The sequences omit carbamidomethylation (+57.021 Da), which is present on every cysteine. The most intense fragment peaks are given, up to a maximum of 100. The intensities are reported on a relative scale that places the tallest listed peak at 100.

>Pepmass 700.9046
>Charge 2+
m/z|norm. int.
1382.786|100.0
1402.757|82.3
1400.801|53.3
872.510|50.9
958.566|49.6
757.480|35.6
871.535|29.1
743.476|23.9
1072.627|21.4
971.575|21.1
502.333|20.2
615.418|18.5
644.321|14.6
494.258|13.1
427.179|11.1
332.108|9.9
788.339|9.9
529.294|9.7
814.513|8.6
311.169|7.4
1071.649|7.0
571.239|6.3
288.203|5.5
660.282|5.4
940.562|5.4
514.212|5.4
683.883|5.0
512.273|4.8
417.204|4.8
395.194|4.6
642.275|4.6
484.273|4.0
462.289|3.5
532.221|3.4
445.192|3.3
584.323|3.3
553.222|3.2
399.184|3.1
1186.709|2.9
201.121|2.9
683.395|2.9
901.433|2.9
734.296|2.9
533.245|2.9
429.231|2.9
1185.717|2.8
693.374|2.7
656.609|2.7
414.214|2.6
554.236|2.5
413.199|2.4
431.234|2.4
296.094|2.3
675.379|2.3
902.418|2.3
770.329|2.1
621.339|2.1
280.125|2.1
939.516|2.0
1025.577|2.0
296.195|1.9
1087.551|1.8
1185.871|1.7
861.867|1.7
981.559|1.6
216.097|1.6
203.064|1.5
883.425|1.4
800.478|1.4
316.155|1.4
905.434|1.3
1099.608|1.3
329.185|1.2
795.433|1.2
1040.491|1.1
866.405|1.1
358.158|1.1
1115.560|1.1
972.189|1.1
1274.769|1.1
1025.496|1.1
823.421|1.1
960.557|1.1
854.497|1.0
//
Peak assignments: 1400.801: prec | 872.510: y_7 | 757.480: y_6 | 1072.627: y_9 | 971.575: y_8 | 644.321: b_6 | 529.294: b_5 | 311.169: b_3-H2O | 512.273: b_5-NH3 | 462.289: y_3 | 429.231: LTVD internal | 1185.717: y_10 | 413.199: b_4-NH3 | 939.516: b_9 | 296.195: PVV internal | 216.097: b_2 | 329.185: b_3 | 823.421: b_8-NH3 | 854.497: y_7-H2O
Putative peptide: QSLTVDPVVKTK(+86.04), probability 0.45; alternatively QSLTVDPVVK(+86.04)TK, probability 0.40
Taxon: Mus musculus

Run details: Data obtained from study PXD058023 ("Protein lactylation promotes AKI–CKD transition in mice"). The sample comes from Mus musculus. Conditions of this sample: material: kidney. Enzyme used for proteolysis: trypsin. Spectra were acquired on timsTOF Pro. Fragment peaks have been charge-reduced to 1+ wherever their charge could be determined.